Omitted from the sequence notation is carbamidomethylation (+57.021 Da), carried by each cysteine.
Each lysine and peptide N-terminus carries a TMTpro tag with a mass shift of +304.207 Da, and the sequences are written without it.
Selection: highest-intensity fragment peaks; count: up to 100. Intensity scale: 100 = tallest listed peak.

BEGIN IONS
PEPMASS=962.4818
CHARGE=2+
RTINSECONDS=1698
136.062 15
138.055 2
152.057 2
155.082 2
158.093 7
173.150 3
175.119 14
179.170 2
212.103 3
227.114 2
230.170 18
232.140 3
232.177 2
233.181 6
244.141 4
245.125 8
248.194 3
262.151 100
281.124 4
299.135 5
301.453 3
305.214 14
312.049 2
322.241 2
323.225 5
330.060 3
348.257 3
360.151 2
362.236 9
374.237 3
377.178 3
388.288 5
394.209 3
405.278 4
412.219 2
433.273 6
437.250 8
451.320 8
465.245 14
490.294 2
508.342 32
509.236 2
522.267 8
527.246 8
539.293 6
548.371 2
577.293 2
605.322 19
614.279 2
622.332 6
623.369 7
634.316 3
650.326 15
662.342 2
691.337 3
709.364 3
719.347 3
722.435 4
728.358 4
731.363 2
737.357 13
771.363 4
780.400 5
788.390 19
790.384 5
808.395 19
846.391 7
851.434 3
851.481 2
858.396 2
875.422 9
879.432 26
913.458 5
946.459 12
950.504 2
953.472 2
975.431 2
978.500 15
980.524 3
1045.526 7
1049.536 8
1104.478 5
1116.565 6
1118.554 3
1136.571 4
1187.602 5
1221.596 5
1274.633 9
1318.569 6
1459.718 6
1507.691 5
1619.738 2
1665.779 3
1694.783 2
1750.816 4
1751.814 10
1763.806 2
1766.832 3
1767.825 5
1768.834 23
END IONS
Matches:
* CGQSAAVASPGGSIDSR	99%
PTMs: only the fixed ones | Elemental formula: C71[13C]7H131N23[15N]2O29S | Calculated mass: 1922.9441 Da | Observed mass: 1922.949 Da
Peak labels: 155.08 is int PG; 158.09 is y1-17; 175.12 is y1; 212.10 is int PGG; 244.14 is y2-18; 245.13 is y2-17; 262.15 is y2; 299.14 is int SPGG; 305.21 is intact tag; 360.15 is y3-17; 377.18 is y3; 412.22 is int PGGSI; 437.25 is a1; 465.25 is b1; 522.27 is b2; 527.25 is int PGGSID; 577.29 is y5; 622.33 is a3; 634.32 is y6; 650.33 is b3; 691.34 is y7; 709.36 is a4; 719.35 is b4-18; 737.36 is b4; 771.36 is y8-17; 780.40 is a5; 788.39 is y8; 790.38 is b5-18; 808.40 is b5; 851.43 is a6; 858.40 is y9-17; 875.42 is y9; 879.43 is b6; 946.46 is y10; 950.50 is a7; 953.47 is parent-18^2+; 978.50 is b7; 1045.53 is y11; 1049.54 is b8; 1116.57 is y12; 1118.55 is b9-18; 1136.57 is b9; 1187.60 is y13; 1274.63 is y14; 1459.72 is y16

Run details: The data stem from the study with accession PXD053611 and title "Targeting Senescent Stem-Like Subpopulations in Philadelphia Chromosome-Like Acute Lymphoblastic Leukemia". Taxonomy: Mus musculus. Sample conditions: run type: fraction series; material: leukemia cells from xenograft; health: CRLF2-rearranged Ph-like B-cell acute lymphoblastic leukemia; treatment: ruxolitinib in vivo; extract: TiO2 phosphopeptide enrichment; mixed channels: ruxolitinib 0, 3, 7, 28, 56 days in two xenograft models; fraction: 16. The proteins underwent trypsin digestion. Fragmentation by HCD; spectra measured on Q Exactive HF.